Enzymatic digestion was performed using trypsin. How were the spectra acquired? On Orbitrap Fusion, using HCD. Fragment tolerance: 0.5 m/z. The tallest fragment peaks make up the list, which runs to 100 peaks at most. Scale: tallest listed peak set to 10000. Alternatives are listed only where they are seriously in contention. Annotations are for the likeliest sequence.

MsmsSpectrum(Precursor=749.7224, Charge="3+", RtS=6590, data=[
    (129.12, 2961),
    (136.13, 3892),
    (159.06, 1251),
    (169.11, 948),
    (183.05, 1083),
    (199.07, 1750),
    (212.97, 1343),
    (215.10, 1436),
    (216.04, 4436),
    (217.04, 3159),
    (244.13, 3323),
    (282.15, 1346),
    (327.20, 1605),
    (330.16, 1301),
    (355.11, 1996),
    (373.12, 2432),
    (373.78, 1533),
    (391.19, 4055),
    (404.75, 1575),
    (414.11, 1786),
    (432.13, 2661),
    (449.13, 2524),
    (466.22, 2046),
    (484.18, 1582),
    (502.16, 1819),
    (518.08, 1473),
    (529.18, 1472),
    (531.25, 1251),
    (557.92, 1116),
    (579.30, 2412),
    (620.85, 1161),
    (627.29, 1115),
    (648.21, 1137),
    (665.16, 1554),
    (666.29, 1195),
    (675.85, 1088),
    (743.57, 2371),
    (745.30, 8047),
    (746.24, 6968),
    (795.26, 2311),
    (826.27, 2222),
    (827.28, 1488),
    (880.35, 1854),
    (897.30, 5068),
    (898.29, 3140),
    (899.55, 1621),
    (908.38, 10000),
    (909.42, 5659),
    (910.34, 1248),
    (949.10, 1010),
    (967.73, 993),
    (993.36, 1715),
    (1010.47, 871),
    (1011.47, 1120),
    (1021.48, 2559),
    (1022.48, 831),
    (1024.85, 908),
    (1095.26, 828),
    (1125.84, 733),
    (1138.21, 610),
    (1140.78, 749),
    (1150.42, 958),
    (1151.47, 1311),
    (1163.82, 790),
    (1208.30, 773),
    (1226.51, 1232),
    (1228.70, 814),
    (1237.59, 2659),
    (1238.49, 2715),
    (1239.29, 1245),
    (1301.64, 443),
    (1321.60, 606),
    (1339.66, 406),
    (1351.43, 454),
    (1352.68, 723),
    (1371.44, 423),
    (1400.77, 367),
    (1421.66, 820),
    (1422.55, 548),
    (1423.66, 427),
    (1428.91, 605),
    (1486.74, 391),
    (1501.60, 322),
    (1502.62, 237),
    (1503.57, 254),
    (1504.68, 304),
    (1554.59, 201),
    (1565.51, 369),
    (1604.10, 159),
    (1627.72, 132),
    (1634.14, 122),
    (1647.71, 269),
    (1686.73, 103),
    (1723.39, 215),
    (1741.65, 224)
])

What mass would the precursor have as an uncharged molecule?
Mass (neutral) 2246.145 Da, computed as (m/z − 1.00728) × 3.

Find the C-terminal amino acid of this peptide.
K, lysine.

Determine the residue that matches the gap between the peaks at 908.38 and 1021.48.
Gap 113.10: leucine or isoleucine (L/I), residue mass 113.08.

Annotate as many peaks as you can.
129.12 [y_1-H2O+]; 136.13 [immonium Y]; 159.06 [b_3++]; 199.07 [b_2-NH3+]; 216.04 [b_2+]; 244.13 [y_2+]; 373.12 [y_3-H2O+ or y_7++]; 391.19 [y_3+]; 414.11 [b_4-H2O+]; 432.13 [b_4+]; 449.13 [b_9++]; 529.18 [b_5+]; 648.21 [y_6+]; 675.85 [y_12++]; 745.30 [y_7+]; 826.27 [b_8+]; 827.28 [b_8+ isotope]; 880.35 [b_9-NH3+]; 897.30 [b_9+]; 898.29 [b_9+ isotope]; 899.55 [y_17-H2O++]; 908.38 [y_8+]; 909.42 [y_8+ isotope]; 1010.47 [b_10+]; 1021.48 [y_9+]; 1022.48 [y_9+ isotope]; 1150.42 [y_10+]; 1226.51 [b_12+]; 1237.59 [y_11+]; 1321.60 [b_13-H2O+]; 1339.66 [b_13+]; 1421.66 [y_13+]; 1422.55 [y_13+ isotope]; 1686.73 [b_16+]

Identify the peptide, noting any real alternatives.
{"SQTDPPSIAISELYPSGIFPK": "99%"}

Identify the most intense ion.
m/z 908.38: y_8+, the last 8 residues (YPSGIFPK), charge 1+.

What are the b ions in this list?
b2, b3, b4, b5, b8, b9, b10, b12, b13 and b16.